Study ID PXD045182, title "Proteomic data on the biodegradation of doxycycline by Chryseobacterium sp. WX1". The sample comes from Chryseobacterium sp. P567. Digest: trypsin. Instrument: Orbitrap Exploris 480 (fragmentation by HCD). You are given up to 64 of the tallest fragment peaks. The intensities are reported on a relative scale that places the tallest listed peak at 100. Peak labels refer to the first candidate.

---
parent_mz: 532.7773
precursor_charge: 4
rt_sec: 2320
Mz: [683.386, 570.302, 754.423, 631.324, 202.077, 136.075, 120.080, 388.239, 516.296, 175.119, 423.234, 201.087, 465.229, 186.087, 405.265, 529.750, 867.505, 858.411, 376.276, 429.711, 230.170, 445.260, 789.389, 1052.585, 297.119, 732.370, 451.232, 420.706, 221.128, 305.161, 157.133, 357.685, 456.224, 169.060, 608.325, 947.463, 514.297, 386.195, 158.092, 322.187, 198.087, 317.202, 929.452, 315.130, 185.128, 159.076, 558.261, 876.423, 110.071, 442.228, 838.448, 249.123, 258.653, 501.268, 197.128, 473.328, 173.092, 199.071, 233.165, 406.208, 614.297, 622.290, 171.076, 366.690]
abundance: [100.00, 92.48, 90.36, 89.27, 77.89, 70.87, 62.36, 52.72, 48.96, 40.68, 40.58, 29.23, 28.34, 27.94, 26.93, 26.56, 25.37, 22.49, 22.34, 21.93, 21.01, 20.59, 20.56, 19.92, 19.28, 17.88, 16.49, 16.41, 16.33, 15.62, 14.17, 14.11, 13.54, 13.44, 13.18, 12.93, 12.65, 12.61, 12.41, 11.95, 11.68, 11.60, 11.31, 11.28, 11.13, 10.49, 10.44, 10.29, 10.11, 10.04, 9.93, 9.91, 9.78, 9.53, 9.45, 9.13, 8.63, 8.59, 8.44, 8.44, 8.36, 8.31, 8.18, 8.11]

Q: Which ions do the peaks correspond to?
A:
y1 +R: 175.119
y2 +F: 322.187
y3 +T: 423.234
y4 +F: 570.302
y5 +L: 683.386
y6 +A: 754.423
y7 +I: 867.505
y9 +GQ: 1052.585
b1 +[+229.1629]-S: 317.202
b2 +A: 388.239
b3 +Q: 516.296
b4 +D: 631.324
b5 +T: 732.370
b6 +G: 789.389
b7 +S: 876.423
b8 +A: 947.463
y1-NH3: 158.092
y2-NH3: 305.161
y3-NH3: 406.208
b4-NH3: 614.297
b7-H2O: 858.411
b8-H2O: 929.452
internal IA-CO: 157.133
internal TG: 159.076
internal AE-CO: 173.092
internal IA: 185.128
internal GQ: 186.087
internal AE: 201.087
internal FT-CO: 221.128
internal FT: 249.123
internal AQD: 315.130
F immonium: 120.080
whole tag: 230.170

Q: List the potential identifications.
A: [+229.1629]-SAQDTGSAEGQIALFTFR (99%)

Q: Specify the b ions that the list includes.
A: b1, b2, b3, b4, b5, b6, b7 and b8.

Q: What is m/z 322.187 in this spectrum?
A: mz=322.187; ion=y2; description=the last 2 residues (FR), charge 1+

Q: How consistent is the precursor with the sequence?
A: Calculated m/z: 532.7773; error: +0.1 ppm.

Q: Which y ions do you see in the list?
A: y1, y2, y3, y4, y5, y6, y7 and y9.